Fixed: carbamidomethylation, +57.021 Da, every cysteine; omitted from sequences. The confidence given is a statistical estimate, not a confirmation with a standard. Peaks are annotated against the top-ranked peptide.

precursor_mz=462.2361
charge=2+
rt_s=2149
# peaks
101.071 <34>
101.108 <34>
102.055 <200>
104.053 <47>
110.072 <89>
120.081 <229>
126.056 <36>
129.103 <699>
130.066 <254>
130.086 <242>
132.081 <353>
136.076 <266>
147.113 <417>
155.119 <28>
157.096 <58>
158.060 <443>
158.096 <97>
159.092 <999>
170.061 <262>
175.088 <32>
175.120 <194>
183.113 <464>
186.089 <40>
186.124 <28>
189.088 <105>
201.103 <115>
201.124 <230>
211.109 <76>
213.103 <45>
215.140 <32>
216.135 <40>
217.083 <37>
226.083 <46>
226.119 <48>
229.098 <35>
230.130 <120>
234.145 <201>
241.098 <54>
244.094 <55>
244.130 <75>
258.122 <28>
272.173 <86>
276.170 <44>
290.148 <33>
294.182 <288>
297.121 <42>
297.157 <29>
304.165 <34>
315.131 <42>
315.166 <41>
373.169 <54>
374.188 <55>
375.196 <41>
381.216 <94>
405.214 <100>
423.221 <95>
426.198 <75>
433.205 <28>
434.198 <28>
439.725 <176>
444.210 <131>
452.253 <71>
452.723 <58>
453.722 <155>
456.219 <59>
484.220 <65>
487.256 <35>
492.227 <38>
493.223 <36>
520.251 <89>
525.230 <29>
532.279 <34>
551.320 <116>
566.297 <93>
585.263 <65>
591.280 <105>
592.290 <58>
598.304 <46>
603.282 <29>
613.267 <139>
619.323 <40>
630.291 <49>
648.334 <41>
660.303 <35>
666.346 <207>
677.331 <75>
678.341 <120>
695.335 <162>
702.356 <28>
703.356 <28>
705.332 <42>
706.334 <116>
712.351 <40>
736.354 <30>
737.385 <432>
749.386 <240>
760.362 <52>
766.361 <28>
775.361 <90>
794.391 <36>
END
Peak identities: imm. W 159.092, y1-H2O 129.103, y6 737.385, y1 147.113, y2 294.182, y1-NH3 130.086, imm. F 120.081, y5 666.346, imm. E 102.055, parent-NH3(2+) 453.722, b5-NH3 613.267, internal-ADKE 444.210, a2 230.130, y4 551.320, y3-H2O 405.214, y3 423.221, b4-NH3 484.220, b5 630.291, y2-H2O 276.170, internal-ADK 315.166, y5-H2O 648.334, imm. K 101.108, b2 258.122
Likeliest peptide: WADKEFK
Est. probability: 0.99
PTMs: none; Calculated monoisotopic mass: 922.4549 Da; Error: +3.0 ppm; Share of listed intensity explained: 42%; Cleavages seen: 6 of 6

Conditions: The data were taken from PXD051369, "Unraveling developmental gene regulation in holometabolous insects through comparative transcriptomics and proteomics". Sample species: Bombyx mori. Recorded for this sample: material: whole animal; time: pupa, day 3 post-pupation; stage: pupa. Proteolysis was carried out with trypsin. The instrument was Orbitrap Exploris 480, and the fragmentation method was HCD.